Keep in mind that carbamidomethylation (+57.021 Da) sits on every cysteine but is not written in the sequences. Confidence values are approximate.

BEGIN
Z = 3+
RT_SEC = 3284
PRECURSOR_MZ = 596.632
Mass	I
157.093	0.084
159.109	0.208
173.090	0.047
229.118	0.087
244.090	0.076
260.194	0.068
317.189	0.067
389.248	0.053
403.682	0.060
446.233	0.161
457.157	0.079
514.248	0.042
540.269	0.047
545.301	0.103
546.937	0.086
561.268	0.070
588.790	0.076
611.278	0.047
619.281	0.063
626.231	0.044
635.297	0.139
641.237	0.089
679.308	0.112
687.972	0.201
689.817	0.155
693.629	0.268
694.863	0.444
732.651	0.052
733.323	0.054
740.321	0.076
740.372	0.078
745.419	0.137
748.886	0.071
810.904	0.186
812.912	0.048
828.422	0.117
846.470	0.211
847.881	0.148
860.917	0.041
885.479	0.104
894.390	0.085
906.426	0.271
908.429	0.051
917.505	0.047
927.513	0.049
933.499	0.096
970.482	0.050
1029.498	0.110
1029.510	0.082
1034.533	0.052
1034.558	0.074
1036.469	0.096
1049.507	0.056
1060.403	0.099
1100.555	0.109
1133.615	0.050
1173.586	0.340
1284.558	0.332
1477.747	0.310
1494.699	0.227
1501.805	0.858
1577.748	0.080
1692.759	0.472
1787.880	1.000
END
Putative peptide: YFNETVTSIDSDLKR (confidence 0.90)
Modifications: none | Formula: C78H122N20O28 | Calculated monoisotopic mass: 1786.8737 Da | Explained intensity: 18% | Bond coverage: 5 of 14 | From protein: A-type ATP synthase subunit A (atpA, A0A1N5S1F9) | Protein positions: 565-579 | Observed mass: 1786.874 Da
Ions assigned: y14++ at 812.912; y7 at 846.470; y8 at 933.499; y10 at 1133.615; y13 at 1477.747; p at 1787.880

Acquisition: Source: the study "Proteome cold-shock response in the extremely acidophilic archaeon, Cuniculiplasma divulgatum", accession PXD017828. Derived from Cuniculiplasma divulgatum. Sample conditions: strain: S5 (JCM 30642T); material: cells; medium: modified DSMZ medium 88. The enzyme used for digestion was trypsin.